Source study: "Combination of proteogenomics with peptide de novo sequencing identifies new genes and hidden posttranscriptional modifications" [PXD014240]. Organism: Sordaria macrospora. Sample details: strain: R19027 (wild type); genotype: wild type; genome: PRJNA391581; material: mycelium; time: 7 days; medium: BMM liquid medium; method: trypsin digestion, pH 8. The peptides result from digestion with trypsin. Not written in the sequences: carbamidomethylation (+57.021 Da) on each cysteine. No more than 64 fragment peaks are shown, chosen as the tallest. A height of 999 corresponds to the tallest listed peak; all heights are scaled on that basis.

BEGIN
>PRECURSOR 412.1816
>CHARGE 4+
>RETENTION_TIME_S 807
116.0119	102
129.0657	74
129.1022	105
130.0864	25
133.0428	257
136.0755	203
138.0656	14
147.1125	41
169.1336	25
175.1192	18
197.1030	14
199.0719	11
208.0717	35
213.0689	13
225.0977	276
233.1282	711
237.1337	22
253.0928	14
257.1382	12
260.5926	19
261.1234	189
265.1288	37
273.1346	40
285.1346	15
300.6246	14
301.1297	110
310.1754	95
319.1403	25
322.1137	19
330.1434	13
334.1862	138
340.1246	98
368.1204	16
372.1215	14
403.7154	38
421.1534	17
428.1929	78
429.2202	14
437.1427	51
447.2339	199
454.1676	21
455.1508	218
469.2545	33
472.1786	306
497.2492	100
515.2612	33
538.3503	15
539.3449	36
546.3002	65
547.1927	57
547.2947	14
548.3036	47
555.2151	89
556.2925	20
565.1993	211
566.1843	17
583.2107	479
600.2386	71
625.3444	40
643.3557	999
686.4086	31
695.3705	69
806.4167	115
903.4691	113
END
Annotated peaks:
y5 643.3557
internal-PY-CO 233.1282
b5 583.2107
b2 225.0977
Imm-C(cam) 133.0428
b4 455.1508
b5-H2O 565.1993
Imm-Y 136.0755
y3 447.2339
internal-PY 261.1234
internal-PVH 334.1862
y6 806.4167
y7 903.4691
internal-HY 301.1297
y1-H2O 129.1022
internal-YPVH 497.2492
b3 340.1246
y2 310.1754
a5 555.2151
b10++ 600.2386
y4 546.3002
b4-H2O 437.1427
y1 147.1125
internal-HY-CO 273.1346
y6++ 403.7154
y1-NH3 130.0864
internal-VH 237.1337
b3-H2O 322.1137
b5-NH3 566.1843
internal-CPY 421.1534
internal-HDD 368.1204
a2 197.1030
internal-HD 253.0928
b6++ 372.1215
y3-H2O 429.2202
Peptide: SHDDQCPYPVHYK
Match probability: 99%
Chemical formula: C72H100N20O23S | Mass error: -1.1 ppm | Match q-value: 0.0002